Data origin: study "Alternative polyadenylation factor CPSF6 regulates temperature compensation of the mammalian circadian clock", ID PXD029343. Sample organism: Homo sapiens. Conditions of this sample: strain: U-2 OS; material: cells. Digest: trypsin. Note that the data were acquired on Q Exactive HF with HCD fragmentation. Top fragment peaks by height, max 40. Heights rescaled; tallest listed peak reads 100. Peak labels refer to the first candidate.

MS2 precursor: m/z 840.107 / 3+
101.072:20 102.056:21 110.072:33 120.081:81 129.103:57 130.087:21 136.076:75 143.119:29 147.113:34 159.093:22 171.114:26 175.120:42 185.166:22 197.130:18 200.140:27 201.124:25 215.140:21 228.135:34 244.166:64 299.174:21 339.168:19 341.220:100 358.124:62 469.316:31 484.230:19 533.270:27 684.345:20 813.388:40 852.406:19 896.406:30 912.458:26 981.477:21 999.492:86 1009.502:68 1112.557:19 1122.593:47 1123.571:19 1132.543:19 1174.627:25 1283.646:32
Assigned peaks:
y1: 175.120
y4: 484.230
y6: 684.345
y7: 813.388
y8: 912.458
y9: 999.492
y12: 1283.646
b2: 171.114
b9: 896.406
b10: 1009.502
b11: 1122.593
y9-H2O: 981.477
b4-H2O: 339.168
a2: 143.119
immonium E: 102.056
immonium H: 110.072
Proposed sequence: AVADHLSSDLILGNISVESLHGDR, confident
Modified residues: none
Chemical formula: C107H176N32O38
Calculated mass: 2517.2823 Da
Share of listed intensity explained: 39%
Bonds covered: 11 of 23
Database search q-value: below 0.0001
Protein: Probable ATP-dependent RNA helicase DDX43 (DDX43, Q9NXZ2)
Position in protein: 498-521
Order not fixed by the main ion series: A1-V2, A3-D9, G13-I15, S19-L20, H21-D23